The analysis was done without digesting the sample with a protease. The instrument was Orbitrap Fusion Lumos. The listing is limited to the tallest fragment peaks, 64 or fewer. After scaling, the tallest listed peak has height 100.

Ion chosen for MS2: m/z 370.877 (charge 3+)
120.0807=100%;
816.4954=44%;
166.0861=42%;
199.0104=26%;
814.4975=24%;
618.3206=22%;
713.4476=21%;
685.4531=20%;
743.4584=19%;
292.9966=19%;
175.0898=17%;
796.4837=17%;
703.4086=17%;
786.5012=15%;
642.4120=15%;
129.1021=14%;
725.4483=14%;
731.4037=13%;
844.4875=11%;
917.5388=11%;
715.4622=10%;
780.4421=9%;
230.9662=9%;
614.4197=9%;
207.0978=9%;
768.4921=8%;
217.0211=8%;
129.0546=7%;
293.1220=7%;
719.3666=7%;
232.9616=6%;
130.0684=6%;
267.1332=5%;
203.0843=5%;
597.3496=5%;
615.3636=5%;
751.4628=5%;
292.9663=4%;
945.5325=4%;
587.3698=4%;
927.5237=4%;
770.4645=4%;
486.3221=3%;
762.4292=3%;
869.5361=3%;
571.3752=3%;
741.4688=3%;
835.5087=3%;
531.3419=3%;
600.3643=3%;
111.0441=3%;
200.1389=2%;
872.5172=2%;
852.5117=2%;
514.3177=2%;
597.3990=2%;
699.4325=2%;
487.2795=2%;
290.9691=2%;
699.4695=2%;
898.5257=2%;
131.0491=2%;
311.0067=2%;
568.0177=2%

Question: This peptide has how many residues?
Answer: 9 residues long.

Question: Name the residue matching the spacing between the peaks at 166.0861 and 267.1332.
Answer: The interval measures 101.0471 and matches threonine (T), residue mass 101.0477.

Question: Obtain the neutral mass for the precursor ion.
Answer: It is 1109.609 Da, since (m/z − 1.00728) × 3 gives that value.

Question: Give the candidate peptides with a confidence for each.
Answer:
#1 MAKMRLLTF [98%]

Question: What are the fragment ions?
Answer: immonium F = 120.0807, a7 = 816.4954, y1 = 166.0861, b5 = 618.3206, a2 = 175.0898, a6 = 703.4086, b6 = 731.4037, b7 = 844.4875, a8 = 917.5388, y6 = 780.4421, y2 = 267.1332, b2 = 203.0843, b8 = 945.5325, b8-18 = 927.5237, y6-18 = 762.4292, internal MRLL = 514.3177, internal AKMR = 487.2795

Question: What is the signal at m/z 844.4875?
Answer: The ion at m/z 844.4875 is b7, corresponding to the first 7 residues (MAKMRLL), charge 1+.

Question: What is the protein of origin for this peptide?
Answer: Eukaryotic translation initiation factor 3 subunit M (EIF3M, Q7L2H7), residues 274 to 282.

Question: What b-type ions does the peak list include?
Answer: b2, b5, b6, b7 and b8.

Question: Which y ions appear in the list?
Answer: y1, y2 and y6.